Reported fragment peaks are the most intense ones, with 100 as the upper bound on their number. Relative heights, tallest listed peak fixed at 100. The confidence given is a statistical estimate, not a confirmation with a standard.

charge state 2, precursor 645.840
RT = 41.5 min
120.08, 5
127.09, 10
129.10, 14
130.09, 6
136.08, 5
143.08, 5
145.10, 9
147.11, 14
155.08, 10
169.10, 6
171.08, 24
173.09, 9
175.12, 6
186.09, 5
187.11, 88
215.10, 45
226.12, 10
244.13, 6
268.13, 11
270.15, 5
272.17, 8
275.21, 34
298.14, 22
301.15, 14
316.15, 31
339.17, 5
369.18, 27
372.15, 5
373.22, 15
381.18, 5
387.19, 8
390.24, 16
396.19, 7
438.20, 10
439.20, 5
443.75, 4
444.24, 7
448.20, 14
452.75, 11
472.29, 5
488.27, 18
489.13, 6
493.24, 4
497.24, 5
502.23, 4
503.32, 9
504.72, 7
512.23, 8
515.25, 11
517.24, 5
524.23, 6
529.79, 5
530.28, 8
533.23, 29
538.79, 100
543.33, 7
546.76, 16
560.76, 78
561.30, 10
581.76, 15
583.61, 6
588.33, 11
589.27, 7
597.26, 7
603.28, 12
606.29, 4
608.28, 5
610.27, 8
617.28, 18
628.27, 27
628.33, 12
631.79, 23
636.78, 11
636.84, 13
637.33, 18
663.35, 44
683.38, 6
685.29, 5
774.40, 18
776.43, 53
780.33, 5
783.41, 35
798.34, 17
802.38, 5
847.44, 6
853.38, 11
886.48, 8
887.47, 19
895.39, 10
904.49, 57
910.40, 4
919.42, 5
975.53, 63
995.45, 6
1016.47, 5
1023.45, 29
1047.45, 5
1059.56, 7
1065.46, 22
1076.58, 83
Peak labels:
mz,ion
147.11,y1
275.21,y2
390.24,y3
503.32,y4
663.35,y5
776.43,y6
904.49,y7
452.75,y7++
975.53,y8
488.27,y8++
1076.58,y9
538.79,y9++
588.33,y10++
215.10,b2
316.15,b3
387.19,b4
515.25,b5
628.33,b6
1016.47,b9
129.10,y1-H2O
130.09,y1-NH3
886.48,y7-H2O
887.47,y7-NH3
443.75,y7-H2O++
444.24,y7-NH3++
1059.56,y9-NH3
529.79,y9-H2O++
530.28,y9-NH3++
298.14,b3-H2O
369.18,b4-H2O
497.24,b5-H2O
187.11,a2
636.84,parent-H2O++
637.33,parent-NH3++
145.10,TA-CO internal
155.08,TA-H2O internal
173.09,TA internal
244.13,DK internal
301.15,TAQ internal
502.23,IC(+57.02)ID internal
517.24,C(+57.02)IDK internal
Best match: N(+0.98)VTAQIC(+57.02)IDKK
How sure: 99%
Could also be: none in contention
Mods: deamidation on N1 and carbamidomethylation on C7
Formula: C54H95N15O19S
Calculated monoisotopic mass: 1289.6649 Da
Matched intensity: 58%
Backbone bonds with an ion: 10 of 10
Protein: Collagen alpha-1(VI) chain (COL6A1, P12109)
Protein positions: 804-814
Taxon: Homo sapiens
Observed mass: 1289.665 Da

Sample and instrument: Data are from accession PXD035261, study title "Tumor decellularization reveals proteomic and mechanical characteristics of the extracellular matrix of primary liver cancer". Sample organism: Homo sapiens. The proteins had been digested by trypsin. Spectra were recorded on Orbitrap Fusion Lumos using HCD fragmentation.